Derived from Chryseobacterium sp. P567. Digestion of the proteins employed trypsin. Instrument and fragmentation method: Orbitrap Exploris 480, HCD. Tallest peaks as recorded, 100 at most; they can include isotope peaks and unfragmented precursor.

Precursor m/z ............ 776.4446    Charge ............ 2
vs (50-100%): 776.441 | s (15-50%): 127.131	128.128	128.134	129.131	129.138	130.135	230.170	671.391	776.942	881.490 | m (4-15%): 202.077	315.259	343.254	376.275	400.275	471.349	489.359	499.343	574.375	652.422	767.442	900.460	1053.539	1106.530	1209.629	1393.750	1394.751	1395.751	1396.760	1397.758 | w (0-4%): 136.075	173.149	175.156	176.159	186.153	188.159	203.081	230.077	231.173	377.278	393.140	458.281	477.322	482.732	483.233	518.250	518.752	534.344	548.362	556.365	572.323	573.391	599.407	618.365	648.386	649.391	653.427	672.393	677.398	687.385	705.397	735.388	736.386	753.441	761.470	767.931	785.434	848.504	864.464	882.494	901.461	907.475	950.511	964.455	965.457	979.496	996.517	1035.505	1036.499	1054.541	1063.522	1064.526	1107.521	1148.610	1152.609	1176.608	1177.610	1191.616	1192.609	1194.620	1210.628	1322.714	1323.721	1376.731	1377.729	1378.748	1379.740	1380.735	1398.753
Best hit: (tmt)-LGVGN(deam)NDYLK(tmt) 99%
PTMs: a TMT 6/10/11-plex tag on the N-terminus, deamidation on N5 and a TMT 6/10/11-plex tag on K10
Chemical formula: C64[13C]8H116N14[15N]2O21
Backbone bonds with an ion: 9 of 9
Measured neutral mass: 1550.875 Da
Order not fixed by the main ion series: none
Fragment annotation:
m/z 376.275: y1
m/z 489.359: y2
m/z 652.422: y3
m/z 767.442: y4
m/z 881.490: y5
m/z 996.517: y6
m/z 1053.539: y7
m/z 1152.609: y8
m/z 1209.629: y9
m/z 343.254: b1
m/z 400.275: b2
m/z 499.343: b3
m/z 556.365: b4
m/z 671.391: b5
m/z 785.434: b6
m/z 900.460: b7
m/z 1063.522: b8
m/z 1176.608: b9
m/z 864.464: y5-NH3
m/z 979.496: y6-NH3
m/z 1191.616: y9-H2O
m/z 1192.609: y9-NH3
m/z 315.259: a1
m/z 471.349: a3
m/z 1148.610: a9
m/z 767.931: parent-NH3++
m/z 776.441: parent++
m/z 230.077: internal-N(deam)N
m/z 393.140: internal-NDY
m/z 136.075: imm. Y
m/z 230.170: cleaved tag
m/z 127.131: reporter
m/z 128.128: reporter
m/z 128.134: reporter
m/z 129.131: reporter
m/z 129.138: reporter
m/z 130.135: reporter
m/z 231.173: cleaved tag isotope
m/z 377.278: y1 isotope
m/z 653.427: y3 isotope
m/z 672.393: b5 isotope
m/z 776.942: parent++ isotope
m/z 882.494: y5 isotope
m/z 901.461: b7 isotope
m/z 1054.541: y7 isotope
m/z 1064.526: b8 isotope
m/z 1177.610: b9 isotope
m/z 1210.628: y9 isotope